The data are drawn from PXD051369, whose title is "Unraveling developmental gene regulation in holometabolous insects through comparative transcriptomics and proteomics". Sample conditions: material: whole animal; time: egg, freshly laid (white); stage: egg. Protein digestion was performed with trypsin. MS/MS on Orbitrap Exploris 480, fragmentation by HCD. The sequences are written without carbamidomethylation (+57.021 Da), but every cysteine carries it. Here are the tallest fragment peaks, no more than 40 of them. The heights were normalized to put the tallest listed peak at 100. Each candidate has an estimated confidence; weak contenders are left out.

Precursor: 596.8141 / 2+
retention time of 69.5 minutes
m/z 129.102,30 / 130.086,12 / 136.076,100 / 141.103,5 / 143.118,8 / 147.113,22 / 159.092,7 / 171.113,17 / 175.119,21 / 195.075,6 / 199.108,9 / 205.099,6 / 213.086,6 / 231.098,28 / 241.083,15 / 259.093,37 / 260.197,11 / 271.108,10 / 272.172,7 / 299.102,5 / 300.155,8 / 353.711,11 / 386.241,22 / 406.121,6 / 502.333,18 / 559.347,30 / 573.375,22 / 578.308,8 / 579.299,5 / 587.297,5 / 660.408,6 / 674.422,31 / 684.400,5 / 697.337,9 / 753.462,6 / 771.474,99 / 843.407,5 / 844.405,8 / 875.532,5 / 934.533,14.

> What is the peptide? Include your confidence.
EEYPTATIIR
Estimated probability: 0.99
Next best: none close

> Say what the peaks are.
136.08 imm Y
171.11 PT-CO internal
175.12 y1
199.11 PT internal
231.10 a2
241.08 b2-H2O
259.09 b2
386.24 y7++
502.33 y4
573.38 y5
674.42 y6
753.46 y7-H2O
771.47 y7
934.53 y8

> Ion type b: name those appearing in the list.
b2.